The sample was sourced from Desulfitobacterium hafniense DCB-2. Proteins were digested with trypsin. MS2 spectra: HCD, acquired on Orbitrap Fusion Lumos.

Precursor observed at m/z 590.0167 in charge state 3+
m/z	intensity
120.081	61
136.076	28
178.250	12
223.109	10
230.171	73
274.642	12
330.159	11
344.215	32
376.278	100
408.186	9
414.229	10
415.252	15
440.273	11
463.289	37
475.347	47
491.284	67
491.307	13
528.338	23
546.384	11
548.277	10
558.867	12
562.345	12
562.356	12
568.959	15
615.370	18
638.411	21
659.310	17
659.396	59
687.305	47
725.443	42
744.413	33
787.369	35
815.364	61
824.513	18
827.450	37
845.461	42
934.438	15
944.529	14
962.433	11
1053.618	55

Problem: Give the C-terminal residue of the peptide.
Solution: K (lysine).

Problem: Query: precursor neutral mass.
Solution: Evaluating 3 × (m/z − 1.00728) gives 1767.028 Da.

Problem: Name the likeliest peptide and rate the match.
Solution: [+229.1629]-ANLSETVVSYVK[+229.1629] - secure

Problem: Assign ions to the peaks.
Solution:
y1+: 376.278
tag ion: 230.171
y2+: 475.347
b6+: 845.461
y4+: 725.443
b6-H2O+: 827.450
b5+: 744.413
imm Y: 136.076
b3+: 528.338
y3+: 638.411
y5+: 824.513
b4+: 615.370
b2+: 415.252
b7+: 944.529

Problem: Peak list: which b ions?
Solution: b2, b3, b4, b5, b6 and b7.

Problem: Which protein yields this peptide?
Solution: Transcriptional regulator, GntR family (Dhaf_1564, B8FP89), residues 18 to 29.